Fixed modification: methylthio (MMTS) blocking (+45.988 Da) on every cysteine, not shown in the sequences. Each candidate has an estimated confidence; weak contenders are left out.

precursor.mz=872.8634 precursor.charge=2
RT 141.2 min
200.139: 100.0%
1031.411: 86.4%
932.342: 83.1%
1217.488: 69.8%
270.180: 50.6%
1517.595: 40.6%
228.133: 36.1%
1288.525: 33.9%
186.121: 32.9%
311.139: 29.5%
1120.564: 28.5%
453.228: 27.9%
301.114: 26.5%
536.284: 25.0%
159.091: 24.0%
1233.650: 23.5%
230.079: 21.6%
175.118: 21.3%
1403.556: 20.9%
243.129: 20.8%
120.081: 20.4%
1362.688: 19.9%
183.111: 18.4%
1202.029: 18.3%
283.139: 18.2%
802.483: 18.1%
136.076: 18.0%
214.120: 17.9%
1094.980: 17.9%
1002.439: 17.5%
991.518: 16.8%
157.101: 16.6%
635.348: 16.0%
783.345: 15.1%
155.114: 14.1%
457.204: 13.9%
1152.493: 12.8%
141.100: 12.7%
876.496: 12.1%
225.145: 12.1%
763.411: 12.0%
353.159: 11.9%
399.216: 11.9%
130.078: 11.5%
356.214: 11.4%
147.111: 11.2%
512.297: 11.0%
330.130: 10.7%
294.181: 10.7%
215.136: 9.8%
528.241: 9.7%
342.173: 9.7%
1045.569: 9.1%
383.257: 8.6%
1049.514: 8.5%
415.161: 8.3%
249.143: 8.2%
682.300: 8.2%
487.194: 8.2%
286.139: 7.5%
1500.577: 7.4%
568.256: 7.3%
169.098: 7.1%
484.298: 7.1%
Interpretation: NINDAWVCTNDMFR (firm, 99%)
Elemental formula: C73H109N21O23S3
Share of listed intensity explained: 49%
Backbone bonds with an ion: 11 of 13
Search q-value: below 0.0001
Measured neutral mass: 1743.712 Da
Residues the ladder does not order: N1-I2, M12-F13
Explained peaks:
200.139: 100.0% a2
1031.411: 86.4% y8
932.342: 83.1% y7
1217.488: 69.8% y9
270.180: 50.6% ?
1517.595: 40.6% y12
228.133: 36.1% b2
1288.525: 33.9% y10
186.121: 32.9% ?
311.139: 29.5% ?
1120.564: 28.5% ?
453.228: 27.9% y3
301.114: 26.5% internal-NDA
536.284: 25.0% ?
159.091: 24.0% imm W
1233.650: 23.5% ?
230.079: 21.6% ?
175.118: 21.3% y1
1403.556: 20.9% y11
243.129: 20.8% ?
120.081: 20.4% imm F
1362.688: 19.9% ?
183.111: 18.4% ?
1202.029: 18.3% ?
283.139: 18.2% ?
802.483: 18.1% ?
136.076: 18.0% ?
214.120: 17.9% ?
1094.980: 17.9% ?
1002.439: 17.5% ?
991.518: 16.8% ?
157.101: 16.6% ?
635.348: 16.0% ?
783.345: 15.1% y6
155.114: 14.1% ?
457.204: 13.9% b4
1152.493: 12.8% ?
141.100: 12.7% ?
876.496: 12.1% ?
225.145: 12.1% ?
763.411: 12.0% ?
353.159: 11.9% ?
399.216: 11.9% ?
130.078: 11.5% ?
356.214: 11.4% ?
147.111: 11.2% ?
512.297: 11.0% ?
330.130: 10.7% ?
294.181: 10.7% ?
215.136: 9.8% ?
528.241: 9.7% b5
342.173: 9.7% b3
1045.569: 9.1% ?
383.257: 8.6% ?
1049.514: 8.5% ?
415.161: 8.3% ?
249.143: 8.2% ?
682.300: 8.2% y5
487.194: 8.2% internal-NDAW
286.139: 7.5% ?
1500.577: 7.4% y12-NH3
568.256: 7.3% y4
169.098: 7.1% ?
484.298: 7.1% ?
Probably co-isolated: GVLLEIEDLQVNQFK, 2+, precursor 872.98. Ions: y1 147.11, b3 270.18, y2 294.18, y4 536.28, y5 635.35, y6 763.41, y7 876.50, y8 991.52, y9 1120.56, y10 1233.65, y11 1362.69

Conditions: The sample originates from Gallus gallus. The enzyme used for digestion was trypsin. The instrument in this experiment was Q Exactive.